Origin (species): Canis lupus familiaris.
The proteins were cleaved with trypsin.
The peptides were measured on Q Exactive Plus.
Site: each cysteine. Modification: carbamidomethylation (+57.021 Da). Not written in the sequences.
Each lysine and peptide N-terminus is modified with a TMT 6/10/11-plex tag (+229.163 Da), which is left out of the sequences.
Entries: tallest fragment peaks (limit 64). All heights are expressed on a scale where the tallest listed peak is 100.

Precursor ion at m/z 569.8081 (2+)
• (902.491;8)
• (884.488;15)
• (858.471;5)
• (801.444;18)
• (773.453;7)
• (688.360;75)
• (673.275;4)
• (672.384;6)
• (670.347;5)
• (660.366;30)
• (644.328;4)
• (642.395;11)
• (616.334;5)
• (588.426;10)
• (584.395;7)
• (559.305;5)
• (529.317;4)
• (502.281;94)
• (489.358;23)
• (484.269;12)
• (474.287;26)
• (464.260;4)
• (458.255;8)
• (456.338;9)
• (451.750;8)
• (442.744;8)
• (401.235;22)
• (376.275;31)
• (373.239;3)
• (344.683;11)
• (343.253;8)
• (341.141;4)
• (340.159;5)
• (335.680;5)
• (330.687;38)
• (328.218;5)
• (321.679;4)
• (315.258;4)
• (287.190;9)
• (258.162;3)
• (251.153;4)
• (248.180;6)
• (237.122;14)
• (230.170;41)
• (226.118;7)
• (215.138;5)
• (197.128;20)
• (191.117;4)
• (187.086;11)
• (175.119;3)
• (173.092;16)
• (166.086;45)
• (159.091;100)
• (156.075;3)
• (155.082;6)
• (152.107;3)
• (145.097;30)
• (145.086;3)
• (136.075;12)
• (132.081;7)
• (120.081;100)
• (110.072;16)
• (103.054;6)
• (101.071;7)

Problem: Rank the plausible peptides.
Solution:
1. GNTWLTAF, 99%

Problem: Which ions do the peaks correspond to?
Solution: 159.091: W immonium | 120.081: F immonium | 502.281: b(3)+ | 688.360: b(4)+ | 166.086: y(1)+ | 230.170: tag ion | 660.366: a(4)+ | 145.097: TA-CO internal | 474.287: a(3)+ | 401.235: b(2)+ | 197.128: LT-H2O internal | 801.444: b(5)+ | 173.092: TA internal | 884.488: b(6)-H2O+ | 237.122: y(2)+ | 484.269: b(3)-H2O+ | 287.190: b(1)+ | 902.491: b(6)+ | 773.453: a(5)+ | 155.082: TA-H2O internal | 670.347: b(4)-H2O+ | 215.138: LT internal | 373.239: a(2)+

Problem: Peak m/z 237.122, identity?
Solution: For m/z 237.122, the assignment is y(2)+: the last 2 residues (AF), charge 1+.

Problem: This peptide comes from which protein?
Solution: Alpha-2-macroglobulin (A2M, Q7SIH1, Bos taurus), residues 1074 to 1081 (shared; other genes: 14).

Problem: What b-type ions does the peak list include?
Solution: b1, b2, b3, b4, b5 and b6.

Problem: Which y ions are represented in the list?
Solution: y1 and y2.